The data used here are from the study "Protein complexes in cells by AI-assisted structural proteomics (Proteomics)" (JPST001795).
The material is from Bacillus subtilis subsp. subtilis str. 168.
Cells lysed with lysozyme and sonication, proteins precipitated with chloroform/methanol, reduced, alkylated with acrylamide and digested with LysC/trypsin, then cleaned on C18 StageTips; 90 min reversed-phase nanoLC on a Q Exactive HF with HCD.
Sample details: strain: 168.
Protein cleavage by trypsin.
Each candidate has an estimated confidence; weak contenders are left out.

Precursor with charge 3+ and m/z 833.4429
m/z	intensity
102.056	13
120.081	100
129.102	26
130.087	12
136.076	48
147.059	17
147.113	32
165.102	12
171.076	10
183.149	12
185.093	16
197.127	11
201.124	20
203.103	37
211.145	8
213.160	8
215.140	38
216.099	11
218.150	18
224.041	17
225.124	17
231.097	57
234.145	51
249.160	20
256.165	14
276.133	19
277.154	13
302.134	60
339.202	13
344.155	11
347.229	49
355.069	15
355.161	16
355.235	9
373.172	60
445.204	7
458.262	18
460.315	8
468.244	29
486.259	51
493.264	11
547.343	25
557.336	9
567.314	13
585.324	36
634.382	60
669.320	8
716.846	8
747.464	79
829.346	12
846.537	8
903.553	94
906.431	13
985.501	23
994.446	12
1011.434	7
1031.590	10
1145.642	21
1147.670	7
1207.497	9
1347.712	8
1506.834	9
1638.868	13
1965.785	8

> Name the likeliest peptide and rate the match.
TEAALVFQSGFTTNQGVLSSILSK [confident]

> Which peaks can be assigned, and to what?
mz,ion
147.113,y1
234.145,y2
347.229,y3
460.315,y4
547.343,y5
634.382,y6
747.464,y7
846.537,y8
903.553,y9
1145.642,y11
1638.868,y16
231.097,b2
302.134,b3
373.172,b4
486.259,b5
585.324,b6
129.102,y1-H2O
130.087,y1-NH3
355.161,b4-H2O
468.244,b5-H2O
567.314,b6-H2O
203.103,a2
458.262,a5
201.124,int LS
213.160,int LV
216.099,int QS
256.165,int AAL
276.133,int FQ
344.155,int TNQ
355.235,int AALV
445.204,int TTNQ
102.056,imm(E)
120.081,imm(F)